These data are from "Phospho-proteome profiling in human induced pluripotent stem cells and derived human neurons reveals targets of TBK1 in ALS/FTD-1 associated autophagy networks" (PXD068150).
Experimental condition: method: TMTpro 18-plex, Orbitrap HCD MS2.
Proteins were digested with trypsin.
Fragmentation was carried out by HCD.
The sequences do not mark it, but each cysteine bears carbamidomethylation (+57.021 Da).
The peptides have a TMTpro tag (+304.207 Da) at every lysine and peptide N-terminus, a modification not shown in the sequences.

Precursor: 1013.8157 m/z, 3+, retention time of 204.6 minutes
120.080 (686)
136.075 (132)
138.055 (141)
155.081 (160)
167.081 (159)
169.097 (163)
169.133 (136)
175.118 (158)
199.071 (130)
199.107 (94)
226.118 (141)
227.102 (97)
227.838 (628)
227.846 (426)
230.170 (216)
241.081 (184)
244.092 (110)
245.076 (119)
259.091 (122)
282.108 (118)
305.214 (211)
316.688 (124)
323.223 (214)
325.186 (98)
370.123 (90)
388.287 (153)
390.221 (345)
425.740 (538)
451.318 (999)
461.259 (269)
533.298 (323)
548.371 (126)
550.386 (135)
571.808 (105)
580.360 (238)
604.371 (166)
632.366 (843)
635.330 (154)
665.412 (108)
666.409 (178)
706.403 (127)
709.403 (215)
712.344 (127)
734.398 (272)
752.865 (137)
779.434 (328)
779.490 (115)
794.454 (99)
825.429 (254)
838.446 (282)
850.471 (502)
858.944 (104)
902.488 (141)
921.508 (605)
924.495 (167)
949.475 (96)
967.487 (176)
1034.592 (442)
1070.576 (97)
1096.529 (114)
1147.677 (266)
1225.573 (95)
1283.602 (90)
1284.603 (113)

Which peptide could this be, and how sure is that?
GGNVFAALIQDQS(ph)EEEEEEEK
Chance of being right: 0.99

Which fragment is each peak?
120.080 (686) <immonium F>
136.075 (132) <n/a>
138.055 (141) <n/a>
155.081 (160) <n/a>
167.081 (159) <n/a>
169.097 (163) <n/a>
169.133 (136) <n/a>
175.118 (158) <n/a>
199.071 (130) <n/a>
199.107 (94) <n/a>
226.118 (141) <n/a>
227.102 (97) <n/a>
227.838 (628) <n/a>
227.846 (426) <n/a>
230.170 (216) <n/a>
241.081 (184) <internal-EE-18>
244.092 (110) <internal-QD>
245.076 (119) <n/a>
259.091 (122) <internal-EE>
282.108 (118) <n/a>
305.214 (211) <whole tag>
316.688 (124) <n/a>
323.223 (214) <n/a>
325.186 (98) <n/a>
370.123 (90) <n/a>
388.287 (153) <n/a>
390.221 (345) <n/a>
425.740 (538) <n/a>
451.318 (999) <y1>
461.259 (269) <n/a>
533.298 (323) <b3>
548.371 (126) <n/a>
550.386 (135) <n/a>
571.808 (105) <n/a>
580.360 (238) <y2>
604.371 (166) <a4>
632.366 (843) <b4>
635.330 (154) <n/a>
665.412 (108) <n/a>
666.409 (178) <n/a>
706.403 (127) <n/a>
709.403 (215) <y3>
712.344 (127) <n/a>
734.398 (272) <n/a>
752.865 (137) <n/a>
779.434 (328) <b5>
779.490 (115) <n/a>
794.454 (99) <n/a>
825.429 (254) <n/a>
838.446 (282) <y4>
850.471 (502) <b6>
858.944 (104) <n/a>
902.488 (141) <n/a>
921.508 (605) <b7>
924.495 (167) <n/a>
949.475 (96) <y5-18>
967.487 (176) <y5>
1034.592 (442) <b8>
1070.576 (97) <n/a>
1096.529 (114) <y6>
1147.677 (266) <b9>
1225.573 (95) <y7>
1283.602 (90) <n/a>
1284.603 (113) <n/a>

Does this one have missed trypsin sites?
No missed cleavages.

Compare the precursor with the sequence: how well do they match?
-0.1 ppm, based on a calculated m/z of 1013.8158.

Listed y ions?
y1, y2, y3, y4, y5, y6 and y7.